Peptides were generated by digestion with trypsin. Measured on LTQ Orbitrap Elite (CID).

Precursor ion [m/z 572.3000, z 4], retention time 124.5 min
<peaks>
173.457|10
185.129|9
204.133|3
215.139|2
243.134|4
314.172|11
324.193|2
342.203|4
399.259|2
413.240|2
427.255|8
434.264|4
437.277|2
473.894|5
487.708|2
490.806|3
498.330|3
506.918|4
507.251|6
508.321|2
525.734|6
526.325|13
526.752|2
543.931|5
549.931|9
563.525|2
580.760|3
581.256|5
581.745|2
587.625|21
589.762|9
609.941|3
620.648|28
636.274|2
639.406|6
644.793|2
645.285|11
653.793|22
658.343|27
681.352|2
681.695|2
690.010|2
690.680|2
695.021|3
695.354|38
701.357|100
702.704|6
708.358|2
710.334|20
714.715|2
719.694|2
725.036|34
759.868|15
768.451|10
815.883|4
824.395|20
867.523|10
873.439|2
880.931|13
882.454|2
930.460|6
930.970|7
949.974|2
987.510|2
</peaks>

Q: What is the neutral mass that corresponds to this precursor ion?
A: By the relation M = (m/z − 1.00728) × 4, M is 2285.171 Da.

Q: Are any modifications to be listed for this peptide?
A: No, there is none to report.

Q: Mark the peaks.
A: 185.129: b2, 204.133: y2, 215.139: internal-EL-28, 243.134: internal-EL, 314.172: b3, 324.193: internal-ELV-18, 342.203: internal-ELV, 399.259: a4, 413.240: internal-AELV, 427.255: b4, 473.894: y12(3+), 498.330: a5, 506.918: y13(3+), 507.251: y13(3+) iso1, 508.321: b5-18, 525.734: y9(2+), 526.325: b5, 549.931: y14(3+), 580.760: y10-18(2+), 581.256: y10-17(2+), 587.625: y15(3+), 589.762: y10(2+), 620.648: y16(3+), 639.406: b6, 644.793: y11-18(2+), 645.285: y11-17(2+), 653.793: y11(2+), 658.343: y17(3+), 695.021: b18(3+), 701.357: y18(3+), 710.334: y12(2+), 725.036: y19(3+), 759.868: y13(2+), 768.451: b7, 815.883: y14-17(2+), 824.395: y14(2+), 867.523: b8, 880.931: y15(2+), 930.460: y16(2+), 930.970: y16(2+) iso1

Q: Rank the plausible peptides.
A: LAELVIEVLQQNEEHHAEGK, probability 0.99

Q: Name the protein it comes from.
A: Isoform 4 of Calcium-dependent secretion activator 1 (Cadps, Q80TJ1-4), residues 887 to 906.

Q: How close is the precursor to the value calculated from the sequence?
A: The theoretical m/z is 572.2986, which gives an error of +2.5 ppm.